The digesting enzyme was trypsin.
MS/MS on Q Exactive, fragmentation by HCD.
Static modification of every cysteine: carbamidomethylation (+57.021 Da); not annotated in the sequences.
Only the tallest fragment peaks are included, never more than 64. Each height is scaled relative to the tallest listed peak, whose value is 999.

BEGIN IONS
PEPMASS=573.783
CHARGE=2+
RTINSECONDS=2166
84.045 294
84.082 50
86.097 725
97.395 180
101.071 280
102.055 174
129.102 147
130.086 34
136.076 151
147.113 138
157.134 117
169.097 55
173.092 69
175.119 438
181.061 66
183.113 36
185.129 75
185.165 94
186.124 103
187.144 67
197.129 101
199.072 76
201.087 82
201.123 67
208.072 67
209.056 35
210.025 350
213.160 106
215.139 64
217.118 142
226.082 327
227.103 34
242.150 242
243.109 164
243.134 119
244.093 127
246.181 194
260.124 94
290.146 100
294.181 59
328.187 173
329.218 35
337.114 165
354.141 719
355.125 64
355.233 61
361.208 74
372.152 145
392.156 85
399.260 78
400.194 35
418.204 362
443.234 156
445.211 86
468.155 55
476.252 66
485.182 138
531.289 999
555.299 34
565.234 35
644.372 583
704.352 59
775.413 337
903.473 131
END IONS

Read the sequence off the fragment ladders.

Precursor record: m/z 573.783 | charge 2+ | neutral mass 1145.551 Da.

We read the y series from the C-terminus, starting from water plus a proton (19.018):
y1 175.119: +156.101 = R
y2 290.146: +115.027 = D
y3 418.204: +128.058 = Q
y4 531.289: +113.085 = L/I
y5 644.372: +113.083 = L/I
y6 775.413: +131.041 = M
y7 903.473: +128.060 = Q
From the last y ion to the intact peptide (MH+): 243.09 = a gap consistent with D + Q, or E + N, or G + W

With a proton (1.007) as the starting point, the b ladder from the N-terminus reads:
b2 244.093: +243.086 = a gap consistent with D + Q, or E + N, or G + W
b3 372.152: +128.059 = Q

Reading, N- to C-terminus: [243.086]QMLLQDR (unresolved stretches are given as masses). L = Leu or Ile.

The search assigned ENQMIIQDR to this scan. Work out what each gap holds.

243.086: EN, 243.086 by calculation
Calculated mass 1145.550 Da; observed 1145.551 Da.

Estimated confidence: high
Assignments: 84.045 Imm-E-H2O; 86.097 Imm-L/I; 101.071 Imm-Q; 102.055 a_1; 175.119 y_1; 226.082 b_2-H2O; 242.150 IQ internal; 243.109 NQ internal; 244.093 b_2; 290.146 y_2; 354.141 b_3-H2O; 355.125 b_3-NH3; 355.233 IIQ internal; 372.152 b_3; 400.194 y_3-H2O; 418.204 y_3; 443.234 y_7-H2O²⁺; 485.182 b_4-H2O; 531.289 y_4; 644.372 y_5; 775.413 y_6; 903.473 y_7